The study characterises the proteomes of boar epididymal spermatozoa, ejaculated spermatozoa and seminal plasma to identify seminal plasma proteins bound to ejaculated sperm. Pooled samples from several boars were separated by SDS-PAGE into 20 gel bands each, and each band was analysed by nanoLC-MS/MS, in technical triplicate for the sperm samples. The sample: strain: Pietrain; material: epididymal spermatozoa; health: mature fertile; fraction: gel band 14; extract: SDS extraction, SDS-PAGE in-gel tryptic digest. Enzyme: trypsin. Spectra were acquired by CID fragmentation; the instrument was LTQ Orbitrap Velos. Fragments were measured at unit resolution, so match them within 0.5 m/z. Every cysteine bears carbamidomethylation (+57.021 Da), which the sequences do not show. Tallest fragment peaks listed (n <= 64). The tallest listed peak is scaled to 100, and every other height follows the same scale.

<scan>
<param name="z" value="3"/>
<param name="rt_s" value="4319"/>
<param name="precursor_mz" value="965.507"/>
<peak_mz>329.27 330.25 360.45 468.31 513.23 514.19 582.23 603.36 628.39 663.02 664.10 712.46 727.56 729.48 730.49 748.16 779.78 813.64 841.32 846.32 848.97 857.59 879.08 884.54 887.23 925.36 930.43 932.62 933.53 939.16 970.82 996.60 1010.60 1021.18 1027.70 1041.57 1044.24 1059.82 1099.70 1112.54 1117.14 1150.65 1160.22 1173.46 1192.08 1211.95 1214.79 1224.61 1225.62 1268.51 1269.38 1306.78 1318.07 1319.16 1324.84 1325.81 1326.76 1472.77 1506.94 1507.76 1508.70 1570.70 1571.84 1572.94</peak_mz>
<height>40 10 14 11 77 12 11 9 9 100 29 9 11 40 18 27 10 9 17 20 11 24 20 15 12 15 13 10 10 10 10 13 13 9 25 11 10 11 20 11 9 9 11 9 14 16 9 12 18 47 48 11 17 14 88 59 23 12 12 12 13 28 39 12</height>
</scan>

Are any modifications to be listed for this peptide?
Yes, it bears oxidation on M1.

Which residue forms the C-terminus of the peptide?
R (arginine).

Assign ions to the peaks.
663.02 y13++, 1324.84 y13, 513.23 y5, 1325.81 y13 isotope, 1268.51 y24++, 729.48 y7, 329.27 y3, 1570.70 b14, 748.16 y15++, 1027.70 y10, 857.59 y8, 879.08 y25+++, 730.49 y7 isotope, 841.32 y16++, 1318.07 y25++, 884.54 y17++, 1010.60 y10-NH3 or b19-H2O++, 1224.61 y23++, 514.19 y5 isotope, 727.56 b13-H2O++, 1306.78 y13-H2O, 1214.79 b11, 628.39 y6, 712.46 y14++ or y7-NH3

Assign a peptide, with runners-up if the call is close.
{"M(+15.99)LVSSEDVLHSWAVPSLGLKTDAIPGR": 0.98}

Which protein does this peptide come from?
Cytochrome c oxidase subunit 2 (MT-CO2, P50667), residues 152 to 178; it is shared, with other genes numbering 2.

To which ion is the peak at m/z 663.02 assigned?
m/z 663.02: y13++, the last 13 residues (PSLGLKTDAIPGR), charge 2+.

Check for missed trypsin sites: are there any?
1, C-terminal to K20.